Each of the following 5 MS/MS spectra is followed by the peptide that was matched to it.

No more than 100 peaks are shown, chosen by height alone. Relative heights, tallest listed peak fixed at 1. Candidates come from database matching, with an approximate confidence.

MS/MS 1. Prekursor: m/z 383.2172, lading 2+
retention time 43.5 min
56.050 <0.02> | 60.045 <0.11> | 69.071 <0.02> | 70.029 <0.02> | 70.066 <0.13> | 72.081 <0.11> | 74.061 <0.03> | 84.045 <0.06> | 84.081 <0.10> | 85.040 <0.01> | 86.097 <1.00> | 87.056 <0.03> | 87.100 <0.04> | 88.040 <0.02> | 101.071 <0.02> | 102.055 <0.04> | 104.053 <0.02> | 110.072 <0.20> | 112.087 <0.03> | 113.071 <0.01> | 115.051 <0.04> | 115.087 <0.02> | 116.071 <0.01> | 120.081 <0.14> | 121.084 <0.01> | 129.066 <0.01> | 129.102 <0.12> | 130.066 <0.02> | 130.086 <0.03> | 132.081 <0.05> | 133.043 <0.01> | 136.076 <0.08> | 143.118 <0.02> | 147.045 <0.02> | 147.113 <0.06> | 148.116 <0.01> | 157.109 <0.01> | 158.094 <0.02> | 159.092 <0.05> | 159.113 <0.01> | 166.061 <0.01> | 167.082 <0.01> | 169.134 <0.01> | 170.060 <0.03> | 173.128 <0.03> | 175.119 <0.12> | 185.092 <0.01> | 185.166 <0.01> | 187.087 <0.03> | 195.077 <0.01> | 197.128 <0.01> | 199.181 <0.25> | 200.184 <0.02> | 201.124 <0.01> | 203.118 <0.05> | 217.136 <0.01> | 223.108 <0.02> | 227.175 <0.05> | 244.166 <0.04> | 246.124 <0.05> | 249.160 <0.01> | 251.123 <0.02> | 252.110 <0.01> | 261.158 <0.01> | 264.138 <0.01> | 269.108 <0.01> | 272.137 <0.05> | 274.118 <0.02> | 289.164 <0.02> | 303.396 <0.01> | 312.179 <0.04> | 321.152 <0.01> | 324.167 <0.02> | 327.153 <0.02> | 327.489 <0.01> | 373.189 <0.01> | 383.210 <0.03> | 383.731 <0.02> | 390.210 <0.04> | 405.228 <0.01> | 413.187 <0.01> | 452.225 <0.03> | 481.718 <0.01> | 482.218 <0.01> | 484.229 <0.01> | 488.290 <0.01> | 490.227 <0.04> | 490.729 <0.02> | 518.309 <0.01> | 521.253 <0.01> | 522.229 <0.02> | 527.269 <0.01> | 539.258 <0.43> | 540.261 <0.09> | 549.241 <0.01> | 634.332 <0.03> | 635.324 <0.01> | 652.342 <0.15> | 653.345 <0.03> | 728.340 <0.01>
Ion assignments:
* 86.097 = imm L/I
* 652.342 = y6
* 175.119 = y1
* 72.081 = imm V
* 136.076 = imm Y
* 272.137 = y3-NH3
* 87.100 = imm L/I M+1
* 390.210 = y4
* 653.345 = y6 M+1
* 74.061 = imm T
* 634.332 = y6-H2O
* 112.087 = imm R-NH3
* 289.164 = y3
* 158.094 = y1-NH3
* 635.324 = y6-NH3
* 157.109 = y1-H2O
* 373.189 = y4-NH3
* 249.160 = a2
Candidate: LYVTGGR - probable

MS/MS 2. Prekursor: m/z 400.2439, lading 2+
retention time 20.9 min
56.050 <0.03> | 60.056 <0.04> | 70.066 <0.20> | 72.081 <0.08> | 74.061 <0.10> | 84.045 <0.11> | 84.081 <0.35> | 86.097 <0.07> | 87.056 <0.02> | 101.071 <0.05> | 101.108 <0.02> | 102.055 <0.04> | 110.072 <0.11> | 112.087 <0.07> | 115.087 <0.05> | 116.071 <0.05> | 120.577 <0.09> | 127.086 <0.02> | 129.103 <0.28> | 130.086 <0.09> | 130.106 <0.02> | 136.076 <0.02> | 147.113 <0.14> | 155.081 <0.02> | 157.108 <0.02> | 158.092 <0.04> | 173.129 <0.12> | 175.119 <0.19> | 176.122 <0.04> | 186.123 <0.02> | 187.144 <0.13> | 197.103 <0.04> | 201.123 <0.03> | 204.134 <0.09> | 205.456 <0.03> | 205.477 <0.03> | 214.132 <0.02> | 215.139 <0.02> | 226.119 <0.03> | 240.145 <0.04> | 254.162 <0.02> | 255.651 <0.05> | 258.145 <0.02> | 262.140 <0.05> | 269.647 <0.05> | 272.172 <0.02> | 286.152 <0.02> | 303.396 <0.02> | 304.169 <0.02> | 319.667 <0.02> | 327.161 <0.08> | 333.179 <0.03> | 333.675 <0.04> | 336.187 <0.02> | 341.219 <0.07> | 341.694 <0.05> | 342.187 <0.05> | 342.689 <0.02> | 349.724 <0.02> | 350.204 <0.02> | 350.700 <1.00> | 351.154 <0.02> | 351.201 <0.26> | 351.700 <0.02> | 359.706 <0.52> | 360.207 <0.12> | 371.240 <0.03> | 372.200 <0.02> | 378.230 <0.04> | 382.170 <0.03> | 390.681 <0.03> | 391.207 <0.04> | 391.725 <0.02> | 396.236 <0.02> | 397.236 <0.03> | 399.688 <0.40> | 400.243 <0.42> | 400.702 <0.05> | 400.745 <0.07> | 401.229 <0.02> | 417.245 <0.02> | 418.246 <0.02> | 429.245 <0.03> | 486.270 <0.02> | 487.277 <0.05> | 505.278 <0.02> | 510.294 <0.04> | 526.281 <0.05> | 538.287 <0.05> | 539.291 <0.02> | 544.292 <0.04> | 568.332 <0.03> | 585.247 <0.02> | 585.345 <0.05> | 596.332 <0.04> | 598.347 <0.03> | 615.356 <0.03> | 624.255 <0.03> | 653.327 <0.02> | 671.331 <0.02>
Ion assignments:
* 400.243 = prec++
* 84.081 = imm K-NH3
* 129.103 = y1-H2O
* 70.066 = imm P
* 147.113 = y1
* 187.144 = a2
* 84.045 = imm Q-NH3
* 74.061 = a1
* 130.086 = y1-NH3
* 204.134 = y2
* 86.097 = imm L/I
* 112.087 = imm R-NH3
* 400.745 = prec++ M+1
* 585.345 = y5
* 101.071 = imm Q
* 371.240 = b3
* 429.245 = y4
* 130.106 = y1-H2O M+1
* 215.139 = b2
* 186.123 = y2-H2O
* 101.108 = imm K
Candidate: TLRPQGK - probable

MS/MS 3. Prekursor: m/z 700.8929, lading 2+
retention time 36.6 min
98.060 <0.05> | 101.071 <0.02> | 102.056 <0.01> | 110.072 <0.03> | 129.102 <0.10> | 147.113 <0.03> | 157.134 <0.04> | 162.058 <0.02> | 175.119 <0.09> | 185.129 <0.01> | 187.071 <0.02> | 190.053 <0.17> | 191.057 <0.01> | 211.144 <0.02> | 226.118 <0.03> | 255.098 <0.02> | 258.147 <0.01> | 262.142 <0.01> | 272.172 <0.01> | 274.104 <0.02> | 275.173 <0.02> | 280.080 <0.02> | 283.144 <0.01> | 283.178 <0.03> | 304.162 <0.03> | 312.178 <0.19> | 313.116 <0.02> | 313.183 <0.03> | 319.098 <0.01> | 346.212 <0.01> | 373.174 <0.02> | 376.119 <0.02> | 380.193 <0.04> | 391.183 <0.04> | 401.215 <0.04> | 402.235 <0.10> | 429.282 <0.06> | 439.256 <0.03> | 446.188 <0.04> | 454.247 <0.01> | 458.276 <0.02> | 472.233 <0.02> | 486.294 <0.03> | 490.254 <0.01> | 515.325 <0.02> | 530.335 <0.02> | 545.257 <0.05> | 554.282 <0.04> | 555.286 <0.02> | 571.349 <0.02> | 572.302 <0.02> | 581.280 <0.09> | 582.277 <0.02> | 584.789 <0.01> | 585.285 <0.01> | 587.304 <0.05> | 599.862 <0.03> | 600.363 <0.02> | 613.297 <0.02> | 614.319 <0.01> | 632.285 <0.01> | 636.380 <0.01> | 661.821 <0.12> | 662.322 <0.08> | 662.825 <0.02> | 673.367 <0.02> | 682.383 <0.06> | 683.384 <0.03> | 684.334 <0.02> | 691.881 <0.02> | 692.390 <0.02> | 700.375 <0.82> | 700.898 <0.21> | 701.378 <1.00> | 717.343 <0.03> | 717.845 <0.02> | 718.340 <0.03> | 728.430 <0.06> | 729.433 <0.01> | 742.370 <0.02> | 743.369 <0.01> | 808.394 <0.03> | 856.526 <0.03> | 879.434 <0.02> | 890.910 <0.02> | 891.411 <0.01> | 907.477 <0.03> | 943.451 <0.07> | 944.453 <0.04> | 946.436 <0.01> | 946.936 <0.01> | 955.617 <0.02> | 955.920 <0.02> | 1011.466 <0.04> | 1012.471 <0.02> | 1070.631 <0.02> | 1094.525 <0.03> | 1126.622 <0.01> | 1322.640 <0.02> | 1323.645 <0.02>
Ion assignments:
* 700.898 = prec++
* 129.102 = y1-H2O
* 728.430 = y7
* 545.257 = b5
* 446.188 = b4
* 856.526 = y8
* 147.113 = y1
* 599.862 = y11++
* 101.071 = imm Q
* 673.367 = b6
* 692.390 = prec-NH3++
* 600.363 = y11++ M+1
* 691.881 = prec-H2O++
* 1070.631 = y10
* 275.173 = y2
* 530.335 = y5
* 258.147 = y2-NH3
* 346.212 = y3
* 729.433 = y7 M+1
* 1126.622 = b11
Candidate: SDKDVKPTALAQK - probable

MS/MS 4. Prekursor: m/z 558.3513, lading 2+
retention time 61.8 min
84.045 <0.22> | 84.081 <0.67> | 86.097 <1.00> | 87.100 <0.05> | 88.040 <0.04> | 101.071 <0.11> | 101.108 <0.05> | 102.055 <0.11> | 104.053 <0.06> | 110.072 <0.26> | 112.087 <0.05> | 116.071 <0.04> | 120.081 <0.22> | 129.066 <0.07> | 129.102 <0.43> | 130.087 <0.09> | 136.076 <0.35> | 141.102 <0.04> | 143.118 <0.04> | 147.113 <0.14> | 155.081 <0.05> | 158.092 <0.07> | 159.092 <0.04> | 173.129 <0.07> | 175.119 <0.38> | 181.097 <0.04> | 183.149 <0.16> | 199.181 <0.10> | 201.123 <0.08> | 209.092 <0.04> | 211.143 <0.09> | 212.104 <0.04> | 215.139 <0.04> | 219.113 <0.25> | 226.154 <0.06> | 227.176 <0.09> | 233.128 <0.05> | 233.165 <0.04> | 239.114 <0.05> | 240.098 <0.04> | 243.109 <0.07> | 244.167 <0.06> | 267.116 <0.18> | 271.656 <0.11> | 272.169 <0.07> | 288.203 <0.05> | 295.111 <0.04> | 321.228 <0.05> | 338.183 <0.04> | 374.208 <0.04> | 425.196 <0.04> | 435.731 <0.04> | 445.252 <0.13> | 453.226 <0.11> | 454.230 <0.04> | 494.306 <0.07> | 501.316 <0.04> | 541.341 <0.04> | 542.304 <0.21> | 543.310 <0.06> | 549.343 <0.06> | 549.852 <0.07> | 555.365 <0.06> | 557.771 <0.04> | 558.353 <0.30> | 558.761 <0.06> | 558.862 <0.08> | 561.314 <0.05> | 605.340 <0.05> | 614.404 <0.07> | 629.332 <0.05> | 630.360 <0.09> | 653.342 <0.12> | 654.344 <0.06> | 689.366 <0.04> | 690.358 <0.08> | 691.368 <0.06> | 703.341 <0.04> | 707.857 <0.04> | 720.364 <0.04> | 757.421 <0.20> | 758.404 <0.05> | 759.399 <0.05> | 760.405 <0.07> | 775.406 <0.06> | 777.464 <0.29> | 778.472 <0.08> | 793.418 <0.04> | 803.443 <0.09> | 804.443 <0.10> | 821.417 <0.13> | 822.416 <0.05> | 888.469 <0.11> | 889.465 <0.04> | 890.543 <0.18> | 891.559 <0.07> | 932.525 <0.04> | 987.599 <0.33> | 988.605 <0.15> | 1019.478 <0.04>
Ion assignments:
* 86.097 = imm L/I
* 84.081 = imm K-NH3
* 175.119 = y1
* 136.076 = imm Y
* 987.599 = y8
* 558.353 = prec++
* 777.464 = y6
* 890.543 = y7
* 988.605 = y8 M+1
* 778.472 = y6 M+1
* 614.404 = y5
* 494.306 = y8++
* 158.092 = y1-NH3
* 549.343 = prec-H2O++
* 226.154 = b2
* 87.100 = imm L/I M+1
* 101.108 = a1
* 321.228 = b3-H2O
* 288.203 = y2
* 112.087 = imm R-NH3
* 501.316 = y4
* 374.208 = internal PIY
Candidate: KPIYINVIR - secure

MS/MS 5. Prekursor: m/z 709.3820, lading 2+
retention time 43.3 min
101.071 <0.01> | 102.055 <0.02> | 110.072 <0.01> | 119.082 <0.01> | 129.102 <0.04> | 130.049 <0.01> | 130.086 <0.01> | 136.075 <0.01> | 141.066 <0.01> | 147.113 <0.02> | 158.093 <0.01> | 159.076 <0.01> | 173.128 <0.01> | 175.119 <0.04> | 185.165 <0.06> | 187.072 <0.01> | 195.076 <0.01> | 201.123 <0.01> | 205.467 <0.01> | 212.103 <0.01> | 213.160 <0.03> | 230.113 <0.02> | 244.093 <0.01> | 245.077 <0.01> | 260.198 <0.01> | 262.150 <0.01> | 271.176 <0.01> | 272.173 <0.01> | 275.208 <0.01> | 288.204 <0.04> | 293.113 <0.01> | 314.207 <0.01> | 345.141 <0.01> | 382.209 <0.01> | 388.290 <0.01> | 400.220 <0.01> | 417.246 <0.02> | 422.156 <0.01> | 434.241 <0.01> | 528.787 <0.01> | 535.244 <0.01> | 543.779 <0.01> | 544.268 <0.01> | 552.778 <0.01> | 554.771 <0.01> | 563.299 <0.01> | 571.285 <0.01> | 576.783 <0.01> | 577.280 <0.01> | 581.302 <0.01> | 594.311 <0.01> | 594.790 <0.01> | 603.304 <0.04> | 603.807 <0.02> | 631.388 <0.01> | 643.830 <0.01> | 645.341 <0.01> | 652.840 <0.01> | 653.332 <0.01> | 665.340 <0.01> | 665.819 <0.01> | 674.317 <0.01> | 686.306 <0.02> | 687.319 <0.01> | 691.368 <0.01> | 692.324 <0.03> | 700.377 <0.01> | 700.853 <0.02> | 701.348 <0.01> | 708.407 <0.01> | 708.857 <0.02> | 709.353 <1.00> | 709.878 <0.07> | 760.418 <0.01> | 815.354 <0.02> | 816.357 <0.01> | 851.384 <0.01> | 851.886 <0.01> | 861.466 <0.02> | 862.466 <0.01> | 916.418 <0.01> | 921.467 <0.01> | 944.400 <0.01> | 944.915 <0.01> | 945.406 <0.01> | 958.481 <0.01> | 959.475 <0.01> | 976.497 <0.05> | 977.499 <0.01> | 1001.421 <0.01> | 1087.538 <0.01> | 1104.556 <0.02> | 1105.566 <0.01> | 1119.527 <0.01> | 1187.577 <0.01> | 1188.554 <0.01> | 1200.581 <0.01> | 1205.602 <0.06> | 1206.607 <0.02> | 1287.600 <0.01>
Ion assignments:
* 185.165 = a2
* 1205.602 = y10
* 976.497 = y8
* 603.304 = y10++
* 129.102 = y1-H2O
* 213.160 = b2
* 102.055 = imm E
* 1206.607 = y10 M+1
* 861.466 = y7
* 147.113 = y1
* 230.113 = internal TQ
* 603.807 = y10++ M+1
* 1104.556 = y9
* 977.499 = y8 M+1
* 700.377 = prec-H2O++
* 1087.538 = y9-NH3
* 130.086 = y1-NH3
* 652.840 = y11++
* 345.141 = internal TQD
* 275.208 = y2
* 544.268 = y9-NH3++
* 101.071 = imm Q
* 543.779 = y9-H2O++
* 760.418 = y6
* 594.790 = y10-NH3++
* 314.207 = b3
* 959.475 = y8-NH3
* 201.123 = internal VT
* 212.103 = internal TQ-H2O
* 958.481 = y8-H2O
* 1105.566 = y9 M+1
* 862.466 = y7 M+1
* 552.778 = y9++
* 244.093 = internal QD
* 388.290 = y3
* 643.830 = y11-H2O++
* 173.128 = internal VT-CO
* 1187.577 = y10-H2O
Candidate: LVTQDTENELKK - secure

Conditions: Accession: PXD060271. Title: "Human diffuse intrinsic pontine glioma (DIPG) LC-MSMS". This one is from Homo sapiens. Enzyme used for proteolysis: trypsin. Acquisition details: instrument Q Exactive HF, fragmentation HCD.